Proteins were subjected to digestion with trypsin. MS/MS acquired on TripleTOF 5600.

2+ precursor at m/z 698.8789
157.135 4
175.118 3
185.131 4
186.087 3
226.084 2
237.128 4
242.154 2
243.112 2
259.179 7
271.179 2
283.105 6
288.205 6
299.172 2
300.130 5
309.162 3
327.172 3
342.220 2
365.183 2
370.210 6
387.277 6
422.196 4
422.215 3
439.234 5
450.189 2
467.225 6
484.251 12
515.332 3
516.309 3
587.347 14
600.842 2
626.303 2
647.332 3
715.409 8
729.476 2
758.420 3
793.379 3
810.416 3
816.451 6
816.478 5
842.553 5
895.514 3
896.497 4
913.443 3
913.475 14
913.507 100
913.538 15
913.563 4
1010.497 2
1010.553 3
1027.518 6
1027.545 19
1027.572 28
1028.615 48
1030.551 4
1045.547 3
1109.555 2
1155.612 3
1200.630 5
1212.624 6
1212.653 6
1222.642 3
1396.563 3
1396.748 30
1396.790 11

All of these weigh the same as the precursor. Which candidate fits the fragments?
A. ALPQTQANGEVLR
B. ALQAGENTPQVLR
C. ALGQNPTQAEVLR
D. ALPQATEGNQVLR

Candidate C, ALGQNPTQAEVLR. Per candidate, the matched b and y ions number 10 for A, 9 for B, 19 for C and 9 for D.

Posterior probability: 99%
Fragment assignments: [(913.507, "y8"), (1396.748, "precursor"), (1027.545, "y9"), (587.347, "y5"), (484.251, "b5"), (715.409, "y6"), (1212.624, "y11"), (387.277, "y3"), (370.210, "b4"), (816.451, "y7"), (288.205, "y2"), (467.225, "b5-NH3"), (300.130, "GQN internal"), (896.497, "y8-NH3"), (157.135, "a2"), (185.131, "b2"), (516.309, "y4"), (895.514, "y8-H2O"), (1222.642, "b12"), (186.087, "GQ internal"), (810.416, "b8"), (1155.612, "y10"), (175.118, "y1"), (793.379, "b8-NH3"), (271.179, "y2-NH3"), (1109.555, "b11"), (299.172, "LGQ internal"), (242.154, "b3"), (1010.497, "b10")]